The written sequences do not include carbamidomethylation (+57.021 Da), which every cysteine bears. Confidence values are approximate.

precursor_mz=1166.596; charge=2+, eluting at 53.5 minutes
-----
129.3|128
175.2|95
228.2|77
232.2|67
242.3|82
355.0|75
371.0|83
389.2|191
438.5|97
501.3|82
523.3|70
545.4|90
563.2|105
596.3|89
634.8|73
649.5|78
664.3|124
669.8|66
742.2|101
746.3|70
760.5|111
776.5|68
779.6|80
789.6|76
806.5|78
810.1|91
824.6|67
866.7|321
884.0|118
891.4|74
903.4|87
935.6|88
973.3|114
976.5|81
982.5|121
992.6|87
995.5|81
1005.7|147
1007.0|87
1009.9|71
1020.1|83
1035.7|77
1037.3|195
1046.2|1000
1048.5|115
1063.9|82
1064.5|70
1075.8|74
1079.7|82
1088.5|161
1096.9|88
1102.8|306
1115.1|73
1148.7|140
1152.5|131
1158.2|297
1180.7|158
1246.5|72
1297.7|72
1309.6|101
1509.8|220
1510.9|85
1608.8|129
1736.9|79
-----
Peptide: KLPEGAQVSLETSGETGQMTIR, 0.99
Elemental formula: C97H166N28O36S; Bond coverage: 10 of 21; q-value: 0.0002
Annotation:
-----
129.3|128 "?"
175.2|95 "y1"
228.2|77 "?"
232.2|67 "?"
242.3|82 "b2"
355.0|75 "?"
371.0|83 "?"
389.2|191 "y3"
438.5|97 "?"
501.3|82 "?"
523.3|70 "?"
545.4|90 "?"
563.2|105 "?"
596.3|89 "b6"
634.8|73 "?"
649.5|78 "?"
664.3|124 "?"
669.8|66 "?"
742.2|101 "?"
746.3|70 "y14-H2O++"
760.5|111 "?"
776.5|68 "?"
779.6|80 "?"
789.6|76 "?"
806.5|78 "?"
810.1|91 "?"
824.6|67 "?"
866.7|321 "?"
884.0|118 "?"
891.4|74 "?"
903.4|87 "?"
935.6|88 "y8"
973.3|114 "?"
976.5|81 "?"
982.5|121 "?"
992.6|87 "y9"
995.5|81 "a10"
1005.7|147 "b10-H2O"
1007.0|87 "?"
1009.9|71 "?"
1020.1|83 "?"
1035.7|77 "?"
1037.3|195 "?"
1046.2|1000 "y20++"
1048.5|115 "?"
1063.9|82 "?"
1064.5|70 "?"
1075.8|74 "?"
1079.7|82 "y10 or b21++"
1088.5|161 "?"
1096.9|88 "?"
1102.8|306 "y21++"
1115.1|73 "?"
1148.7|140 "?"
1152.5|131 "b11"
1158.2|297 "?"
1180.7|158 "y11"
1246.5|72 "?"
1297.7|72 "?"
1309.6|101 "y12"
1509.8|220 "y14 or b15-NH3"
1510.9|85 "?"
1608.8|129 "y15"
1736.9|79 "y16"
-----

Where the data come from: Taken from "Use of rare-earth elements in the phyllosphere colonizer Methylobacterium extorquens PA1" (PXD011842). Species of origin: Methylorubrum extorquens PA1. Conditions of this sample: strain: PA1; material: bacterial cells. The digestion used trypsin. Note that the data were acquired on Orbitrap Fusion with HCD fragmentation. Fragment masses are of low resolution, good to about 0.5 m/z.